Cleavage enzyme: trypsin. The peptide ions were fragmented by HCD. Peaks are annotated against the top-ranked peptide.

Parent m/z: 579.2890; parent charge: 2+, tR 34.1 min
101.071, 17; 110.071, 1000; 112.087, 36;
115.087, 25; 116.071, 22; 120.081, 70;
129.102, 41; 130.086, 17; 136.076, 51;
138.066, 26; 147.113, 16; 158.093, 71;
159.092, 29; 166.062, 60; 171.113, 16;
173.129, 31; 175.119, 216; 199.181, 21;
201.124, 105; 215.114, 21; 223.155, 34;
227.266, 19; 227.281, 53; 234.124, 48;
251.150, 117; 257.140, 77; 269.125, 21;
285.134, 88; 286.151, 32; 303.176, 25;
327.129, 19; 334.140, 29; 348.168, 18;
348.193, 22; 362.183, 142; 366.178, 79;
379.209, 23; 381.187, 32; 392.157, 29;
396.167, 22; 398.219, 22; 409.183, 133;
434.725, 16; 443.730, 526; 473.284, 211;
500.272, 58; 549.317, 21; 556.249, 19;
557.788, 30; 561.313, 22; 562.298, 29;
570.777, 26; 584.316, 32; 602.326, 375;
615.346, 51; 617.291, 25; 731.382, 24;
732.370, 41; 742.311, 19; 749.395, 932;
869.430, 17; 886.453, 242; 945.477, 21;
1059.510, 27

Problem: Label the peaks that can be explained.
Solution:
101.07: imm. Q
110.07: imm. H
112.09: imm. R-NH3
120.08: imm. F
158.09: y1-NH3
171.11: internal-GL
175.12: y1
223.16: internal-IH-CO
251.15: internal-IH
257.14: internal-HF-CO
285.13: internal-HF
286.15: y2-NH3
303.18: y2
334.14: internal-FEG
381.19: a3
398.22: internal-IHF
409.18: b3
434.73: y7-H2O(2+)
443.73: y7(2+)
473.28: y4
500.27: y8(2+)
556.25: b4
570.78: p-NH3(2+)
584.32: y5-H2O
602.33: y5
731.38: y6-H2O
732.37: y6-NH3
742.31: b6
749.40: y6
869.43: y7-NH3
886.45: y7

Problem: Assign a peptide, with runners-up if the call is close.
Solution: [Carbamyl]-DIHFEGLQR
How sure: 85%
Next best: none close